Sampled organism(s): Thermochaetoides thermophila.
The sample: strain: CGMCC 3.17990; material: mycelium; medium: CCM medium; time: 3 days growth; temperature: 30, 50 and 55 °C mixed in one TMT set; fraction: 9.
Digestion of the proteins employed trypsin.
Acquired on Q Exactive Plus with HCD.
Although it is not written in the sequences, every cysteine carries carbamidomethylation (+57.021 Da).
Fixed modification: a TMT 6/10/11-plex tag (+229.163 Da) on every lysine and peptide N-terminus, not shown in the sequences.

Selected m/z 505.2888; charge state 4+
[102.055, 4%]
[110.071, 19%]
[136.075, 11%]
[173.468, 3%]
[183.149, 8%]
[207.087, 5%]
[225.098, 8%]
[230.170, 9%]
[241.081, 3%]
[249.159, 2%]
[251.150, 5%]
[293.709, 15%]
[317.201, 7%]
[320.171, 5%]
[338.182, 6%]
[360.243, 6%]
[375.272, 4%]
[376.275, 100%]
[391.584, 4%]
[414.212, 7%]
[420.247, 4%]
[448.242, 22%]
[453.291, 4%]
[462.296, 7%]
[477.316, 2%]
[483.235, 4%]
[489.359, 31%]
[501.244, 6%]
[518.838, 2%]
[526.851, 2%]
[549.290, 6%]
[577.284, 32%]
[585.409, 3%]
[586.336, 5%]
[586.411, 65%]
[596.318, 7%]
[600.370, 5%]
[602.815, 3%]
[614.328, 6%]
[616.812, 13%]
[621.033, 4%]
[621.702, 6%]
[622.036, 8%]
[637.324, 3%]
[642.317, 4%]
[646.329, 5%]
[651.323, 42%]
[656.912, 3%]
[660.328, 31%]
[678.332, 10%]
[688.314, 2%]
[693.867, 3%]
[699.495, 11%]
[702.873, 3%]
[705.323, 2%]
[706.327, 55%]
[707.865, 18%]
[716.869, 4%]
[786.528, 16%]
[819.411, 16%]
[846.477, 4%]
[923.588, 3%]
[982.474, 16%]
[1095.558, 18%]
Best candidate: SMEEIYLHSLPIK
Confidence: near certain
Modified residues: only the fixed ones
Chemical formula: C87[13C]8H154N18[15N]2O25S
Monoisotopic mass: 2017.1324 Da
Precursor mass error: -3.1 ppm
Share of listed intensity explained: 86%
Backbone bonds with an ion: 12 of 12
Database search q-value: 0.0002
Source protein: Small ribosomal subunit protein uS5 (CTHT_0047910, G0SAV4)
Observed mass: 2017.126 Da
Residues the ladder does not order: none
Explained peaks: E immonium at 102.055, H immonium at 110.071, Y immonium at 136.075, int(HS-H2O) at 207.087, int(HS) at 225.098, intact tag at 230.170, int(LH) at 251.150, y3++ at 293.709, b1 at 317.201, int(LHS-H2O) at 320.171, int(LHS) at 338.182, y1 at 376.275, int(YLH) at 414.212, a2 at 420.247, b2 at 448.242, y6-H2O++ at 453.291, y6++ at 462.296, y2 at 489.359, int(YLHS) at 501.244, y7++ at 518.838, a3 at 549.290, b3 at 577.284, y3 at 586.411, y8++ at 600.370, b8++ at 616.812, b9-H2O++ at 651.323, y9++ at 656.912, b9++ at 660.328, a4 at 678.332, b4-H2O at 688.314, y4 at 699.495, b4 at 706.327, b10-H2O++ at 707.865, b10++ at 716.869, y5 at 786.528, b5 at 819.411, y6 at 923.588, b6 at 982.474, b7 at 1095.558